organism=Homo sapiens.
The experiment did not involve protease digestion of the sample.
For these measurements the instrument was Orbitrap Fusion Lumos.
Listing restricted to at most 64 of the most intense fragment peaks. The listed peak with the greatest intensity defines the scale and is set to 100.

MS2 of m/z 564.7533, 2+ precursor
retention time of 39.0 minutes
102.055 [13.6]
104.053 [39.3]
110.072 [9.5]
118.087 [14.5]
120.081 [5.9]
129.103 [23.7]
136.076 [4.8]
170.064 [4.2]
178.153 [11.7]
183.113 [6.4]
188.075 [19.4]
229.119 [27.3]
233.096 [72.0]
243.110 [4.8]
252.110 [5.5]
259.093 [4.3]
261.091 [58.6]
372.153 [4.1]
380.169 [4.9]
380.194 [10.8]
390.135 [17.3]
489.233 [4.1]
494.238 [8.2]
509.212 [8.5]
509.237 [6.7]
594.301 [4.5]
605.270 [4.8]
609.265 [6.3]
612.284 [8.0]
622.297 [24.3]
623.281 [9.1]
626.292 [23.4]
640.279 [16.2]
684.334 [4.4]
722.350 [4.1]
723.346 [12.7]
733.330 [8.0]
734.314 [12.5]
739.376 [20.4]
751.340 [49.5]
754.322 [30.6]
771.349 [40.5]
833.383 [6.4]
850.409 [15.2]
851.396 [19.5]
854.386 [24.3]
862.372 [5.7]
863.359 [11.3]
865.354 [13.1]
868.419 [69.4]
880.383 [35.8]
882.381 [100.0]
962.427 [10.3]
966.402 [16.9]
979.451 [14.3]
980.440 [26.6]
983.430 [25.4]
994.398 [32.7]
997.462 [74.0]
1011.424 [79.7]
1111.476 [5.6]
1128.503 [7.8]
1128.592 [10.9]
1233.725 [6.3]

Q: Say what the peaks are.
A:
imm E	102.06
imm M	104.05
imm H	110.07
y(1)	118.09
y(2)-H2O	229.12
a(2)	233.10
internal NQ	243.11
internal HN	252.11
internal EE	259.09
b(2)	261.09
internal NQE	372.15
internal HNQ	380.17
internal ELH	380.19
b(3)	390.14
y(4)	489.23
internal ELHN	494.24
internal HNQE	509.21
internal EELH	509.24
y(5)-NH3	609.27
a(5)	612.28
y(5)	626.29
b(5)	640.28
y(6)-NH3	722.35
y(6)	739.38
b(6)	754.32
y(7)-H2O	850.41
y(7)-NH3	851.40
a(7)	854.39
b(7)-NH3	865.35
y(7)	868.42
b(7)	882.38
y(8)-H2O	979.45
y(8)-NH3	980.44
a(8)	983.43
b(8)-NH3	994.40
y(8)	997.46
b(8)	1011.42
precursor	1128.50

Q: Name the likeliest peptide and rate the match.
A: MEELHNQEV (prob. 0.99)

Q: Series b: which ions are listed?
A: b2, b3, b5, b6, b7 and b8.

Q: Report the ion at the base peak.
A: What appears at m/z 882.381 is b(7), namely the first 7 residues (MEELHNQ), charge 1+.

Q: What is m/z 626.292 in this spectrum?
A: m/z 626.292 represents y(5), namely the last 5 residues (HNQEV), charge 1+.